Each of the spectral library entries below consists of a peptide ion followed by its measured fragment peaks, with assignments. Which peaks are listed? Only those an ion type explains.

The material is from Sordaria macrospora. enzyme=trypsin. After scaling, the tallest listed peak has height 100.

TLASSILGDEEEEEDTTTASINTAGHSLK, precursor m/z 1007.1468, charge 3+
215.139 73 b2
286.175 29 b3
347.229 18 y3
373.206 11 b4
442.229 28 b5-H2O
484.285 11 y4
541.308 29 y5
555.313 37 b6-H2O
573.324 17 b6
612.346 20 y6
668.399 15 b7-H2O
713.395 22 y7
827.437 71 y8
940.522 33 y9
1027.552 100 y10
1098.588 71 y11
1159.007 9 y22-NH3(2+)
1199.637 66 y12
1224.069 21 y23(2+)
1300.683 48 y13
1401.737 49 y14
1516.758 26 y15
1645.791 16 y16
2277.007 22 y21
2429.101 26 y23-H2O
Est. probability: 0.99